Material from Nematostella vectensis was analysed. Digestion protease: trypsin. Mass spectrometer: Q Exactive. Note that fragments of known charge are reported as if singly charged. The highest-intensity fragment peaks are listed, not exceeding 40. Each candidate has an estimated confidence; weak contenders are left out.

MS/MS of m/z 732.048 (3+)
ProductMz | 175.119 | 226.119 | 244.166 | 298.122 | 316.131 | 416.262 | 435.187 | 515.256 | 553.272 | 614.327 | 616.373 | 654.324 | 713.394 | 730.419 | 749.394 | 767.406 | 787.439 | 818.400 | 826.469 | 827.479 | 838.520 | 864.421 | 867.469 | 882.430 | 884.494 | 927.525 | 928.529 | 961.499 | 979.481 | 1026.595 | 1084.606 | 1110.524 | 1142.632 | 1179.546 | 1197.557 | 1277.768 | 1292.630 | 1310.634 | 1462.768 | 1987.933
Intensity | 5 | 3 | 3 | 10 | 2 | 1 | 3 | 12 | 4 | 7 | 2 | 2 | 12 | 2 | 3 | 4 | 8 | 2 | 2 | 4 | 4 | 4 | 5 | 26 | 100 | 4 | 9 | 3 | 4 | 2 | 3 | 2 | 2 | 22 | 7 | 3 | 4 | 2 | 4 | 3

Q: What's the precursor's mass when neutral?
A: 2193.122 Da, the result of (m/z minus 1.00728) times 3.

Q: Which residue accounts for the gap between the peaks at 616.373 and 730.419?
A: The difference is 114.046, which corresponds to asparagine (N), residue mass 114.043.

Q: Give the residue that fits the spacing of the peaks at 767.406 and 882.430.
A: A gap of 115.024 fits aspartate (D), residue mass 115.027.

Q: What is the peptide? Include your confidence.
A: STNHLTLDPMSIPGNSLLQR - 0.99

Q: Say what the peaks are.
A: y1 175.119; int PMS-H2O 298.122; int PMS 316.131; y3 416.262; b5 553.272; y5 616.373; b6 654.324; y6-NH3 713.394; y6 730.419; b7-H2O 749.394; b7 767.406; y7 787.439; b8-H2O 864.421; y8-NH3 867.469; b8 882.430; y8 884.494; b9 979.481; y10 1084.606; b10 1110.524; b11-H2O 1179.546; b11 1197.557; b12-H2O 1292.630; b12 1310.634

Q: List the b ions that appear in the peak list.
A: b5, b6, b7, b8, b9, b10, b11 and b12.

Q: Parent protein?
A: Phytanoyl-CoA dioxygenase (NEMVEDRAFT_v1g238707, A7RJA0), residues 99 to 118.